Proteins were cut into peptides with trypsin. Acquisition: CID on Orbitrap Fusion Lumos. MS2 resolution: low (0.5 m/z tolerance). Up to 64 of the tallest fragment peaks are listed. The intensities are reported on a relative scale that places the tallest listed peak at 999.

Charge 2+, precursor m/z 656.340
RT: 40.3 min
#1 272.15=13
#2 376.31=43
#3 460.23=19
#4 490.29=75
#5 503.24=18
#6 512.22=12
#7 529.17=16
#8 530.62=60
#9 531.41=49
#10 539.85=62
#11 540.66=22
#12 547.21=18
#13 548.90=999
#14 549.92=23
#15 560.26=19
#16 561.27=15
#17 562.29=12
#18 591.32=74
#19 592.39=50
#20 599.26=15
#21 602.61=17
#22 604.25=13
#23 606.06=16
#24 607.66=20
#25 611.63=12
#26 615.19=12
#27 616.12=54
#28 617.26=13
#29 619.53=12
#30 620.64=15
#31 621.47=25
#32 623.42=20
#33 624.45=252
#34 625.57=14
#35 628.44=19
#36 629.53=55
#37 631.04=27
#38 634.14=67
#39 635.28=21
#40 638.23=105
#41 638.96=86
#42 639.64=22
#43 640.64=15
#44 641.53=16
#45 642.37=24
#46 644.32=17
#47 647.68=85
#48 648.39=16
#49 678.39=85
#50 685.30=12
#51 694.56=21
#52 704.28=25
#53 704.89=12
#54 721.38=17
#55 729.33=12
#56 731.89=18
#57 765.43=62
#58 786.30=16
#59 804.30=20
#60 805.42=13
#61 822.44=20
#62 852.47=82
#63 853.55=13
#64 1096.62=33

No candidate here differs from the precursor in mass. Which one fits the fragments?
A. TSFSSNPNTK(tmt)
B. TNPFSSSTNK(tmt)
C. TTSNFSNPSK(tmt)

Best fit: B
The b and y ion matches total 6 for A, 14 for B and 5 for C.

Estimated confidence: 0.99
Explained peaks:
- y1, 376.31
- y2, 490.29
- y3, 591.32
- y4, 678.39
- y5, 765.43
- y6, 852.47
- y8, 1096.62
- y8^2+, 548.90
- b6, 634.14
- b8, 822.44
- y8-H2O^2+, 539.85
- b7-NH3, 704.28
- precursor-H2O^2+, 647.68
- b6 isotope, 635.28
- y6 isotope, 853.55